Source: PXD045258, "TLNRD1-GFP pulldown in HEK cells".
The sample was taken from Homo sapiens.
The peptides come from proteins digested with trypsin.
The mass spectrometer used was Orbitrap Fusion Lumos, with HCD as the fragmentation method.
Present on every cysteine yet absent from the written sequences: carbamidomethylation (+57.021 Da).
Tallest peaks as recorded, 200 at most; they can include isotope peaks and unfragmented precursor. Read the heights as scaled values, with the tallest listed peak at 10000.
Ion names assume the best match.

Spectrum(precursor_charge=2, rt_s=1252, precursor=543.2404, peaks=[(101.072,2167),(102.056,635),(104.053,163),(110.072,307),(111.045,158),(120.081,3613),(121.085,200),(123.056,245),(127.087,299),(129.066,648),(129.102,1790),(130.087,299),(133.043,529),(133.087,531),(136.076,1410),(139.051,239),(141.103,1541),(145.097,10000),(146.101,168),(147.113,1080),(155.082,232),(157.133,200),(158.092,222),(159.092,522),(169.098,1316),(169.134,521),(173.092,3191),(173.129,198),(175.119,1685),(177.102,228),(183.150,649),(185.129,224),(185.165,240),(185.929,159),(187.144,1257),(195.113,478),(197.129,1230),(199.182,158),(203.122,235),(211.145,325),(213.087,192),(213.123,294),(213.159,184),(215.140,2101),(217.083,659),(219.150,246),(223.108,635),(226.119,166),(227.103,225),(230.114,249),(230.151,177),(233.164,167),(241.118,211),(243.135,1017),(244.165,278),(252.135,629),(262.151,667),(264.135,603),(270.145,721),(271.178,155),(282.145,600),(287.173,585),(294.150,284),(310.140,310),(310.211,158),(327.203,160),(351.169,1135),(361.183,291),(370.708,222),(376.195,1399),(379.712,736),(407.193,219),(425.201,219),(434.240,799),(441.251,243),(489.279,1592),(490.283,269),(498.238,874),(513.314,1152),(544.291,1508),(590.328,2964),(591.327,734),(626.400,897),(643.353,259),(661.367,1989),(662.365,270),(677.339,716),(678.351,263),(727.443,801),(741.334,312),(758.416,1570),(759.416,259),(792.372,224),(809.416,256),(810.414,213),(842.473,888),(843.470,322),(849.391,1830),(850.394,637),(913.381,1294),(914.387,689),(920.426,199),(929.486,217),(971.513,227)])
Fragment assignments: 104.053 -> imm. M | 120.081 -> imm. F | 121.085 -> imm. F 13C | 129.102 -> y1-H2O | 130.087 -> y1-NH3 | 145.097 -> a2 | 146.101 -> a2 13C | 147.113 -> y1 | 155.082 -> b2-H2O | 159.092 -> imm. W | 173.092 -> b2 | 230.114 -> b3 | 230.151 -> y2-CH4SO | 287.173 -> y3-CH4SO | 294.150 -> y2 | 351.169 -> y3 | 434.240 -> y4-CH4SO | 498.238 -> y4 | 677.339 -> y6-CH4SO | 741.334 -> y6 | 792.372 -> y7-CH4SO | 849.391 -> y8-CH4SO | 850.394 -> y8-CH4SO 13C | 913.381 -> y8 | 914.387 -> y8 13C | 920.426 -> y9-CH4SO
Likeliest peptide: TAGDGWFGM[+15.9949]K
Reliability: 0.99
Monoisotopic mass: 1084.4648 Da
Share of listed intensity explained: 39%
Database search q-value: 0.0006
Precursor neutral mass: 1084.466 Da